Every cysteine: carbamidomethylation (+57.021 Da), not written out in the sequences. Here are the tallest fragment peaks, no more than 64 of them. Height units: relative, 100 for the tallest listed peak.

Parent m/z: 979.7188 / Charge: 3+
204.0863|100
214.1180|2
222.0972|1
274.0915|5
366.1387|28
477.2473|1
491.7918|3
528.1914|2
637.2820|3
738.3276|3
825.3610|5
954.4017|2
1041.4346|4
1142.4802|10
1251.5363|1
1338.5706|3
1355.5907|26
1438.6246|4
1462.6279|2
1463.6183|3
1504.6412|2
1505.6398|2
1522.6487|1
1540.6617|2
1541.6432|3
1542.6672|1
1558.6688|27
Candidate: N(HexNAc3Hex6)VTSESTCCVAK [0.90]
Modified residues: an N-glycan of composition HexNAc3Hex6 on N1 | Calculated monoisotopic mass: 2936.1408 Da | Precursor error: -2.1 ppm | Bond coverage: 7 of 11 | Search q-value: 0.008 | Taxon: Homo sapiens | Measured neutral mass: 2936.135 Da | Order not shown by the fragments: N1-V2, C9-K12
Annotated peaks:
- y4, 477.2473
- y5, 637.2820
- y6, 738.3276
- y7, 825.3610
- y8, 954.4017
- y9, 1041.4346
- y10, 1142.4802
- b2, 214.1180
- HexNAc, 204.0863
- HexHexNAc, 366.1387
- Hex2HexNAc, 528.1914
- Y0, 1355.5907
- Y1, 1558.6688

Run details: In terms of species, the sample is from Homo sapiens. The protein sample was treated with trypsin for digestion. MS instrument: Q Exactive | fragmentation: HCD.